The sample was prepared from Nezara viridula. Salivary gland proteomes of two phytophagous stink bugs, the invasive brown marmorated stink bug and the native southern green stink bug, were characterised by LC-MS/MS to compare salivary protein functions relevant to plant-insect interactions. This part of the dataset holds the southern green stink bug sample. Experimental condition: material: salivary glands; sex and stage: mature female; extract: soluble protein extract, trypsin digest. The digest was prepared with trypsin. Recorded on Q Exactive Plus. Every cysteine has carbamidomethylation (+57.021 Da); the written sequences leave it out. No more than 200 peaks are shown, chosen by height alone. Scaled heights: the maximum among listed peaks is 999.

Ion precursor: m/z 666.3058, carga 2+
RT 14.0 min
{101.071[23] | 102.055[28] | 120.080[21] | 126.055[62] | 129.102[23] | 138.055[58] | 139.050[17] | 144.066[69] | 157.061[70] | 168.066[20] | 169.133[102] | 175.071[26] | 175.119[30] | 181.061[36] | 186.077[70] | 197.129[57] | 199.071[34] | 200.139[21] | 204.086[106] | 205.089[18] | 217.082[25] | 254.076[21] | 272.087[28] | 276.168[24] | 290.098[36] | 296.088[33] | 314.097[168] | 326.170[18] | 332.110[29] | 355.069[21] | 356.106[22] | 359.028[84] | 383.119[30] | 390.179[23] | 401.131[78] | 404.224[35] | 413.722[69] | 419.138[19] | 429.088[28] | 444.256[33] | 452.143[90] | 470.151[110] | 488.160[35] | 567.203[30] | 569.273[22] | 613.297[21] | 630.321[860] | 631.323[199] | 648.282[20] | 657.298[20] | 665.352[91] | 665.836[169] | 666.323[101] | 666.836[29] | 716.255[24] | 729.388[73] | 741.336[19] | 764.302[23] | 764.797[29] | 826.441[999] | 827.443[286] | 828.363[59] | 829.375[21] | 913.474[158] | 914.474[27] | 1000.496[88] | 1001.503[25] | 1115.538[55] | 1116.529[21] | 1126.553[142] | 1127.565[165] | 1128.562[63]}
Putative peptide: ESDSSPVPEQTR (99%)
Modifications: none
Monoisotopic mass: 1330.6001 Da
Precursor error: -2.3 ppm
Intensity explained: 65%
Cleavages seen: 9 of 11
Precursor neutral mass: 1330.597 Da
Order not shown by the fragments: E1-S2, P8-E9
Fragment ions: 175.12 is y1, 276.17 is y2, 404.22 is y3, 630.32 is y5, 729.39 is y6, 826.44 is y7, 413.72 is y7(2+), 913.47 is y8, 1000.50 is y9, 1115.54 is y10, 217.08 is b2, 332.11 is b3, 419.14 is b4, 613.30 is y5-NH3, 199.07 is b2-H2O, 314.10 is b3-H2O, 401.13 is b4-H2O, 488.16 is b5-H2O, 102.06 is a1, 657.30 is parent-H2O(2+), 157.06 is int. SS-H2O, 169.13 is int. PV-CO, 175.07 is int. SS, 197.13 is int. PV, 272.09 is int. SDS-H2O, 290.10 is int. SDS, 326.17 is int. VPE, 101.07 is Imm-Q, 631.32 is y5 13C, 827.44 is y7 13C, 914.47 is y8 13C, 1001.50 is y9 13C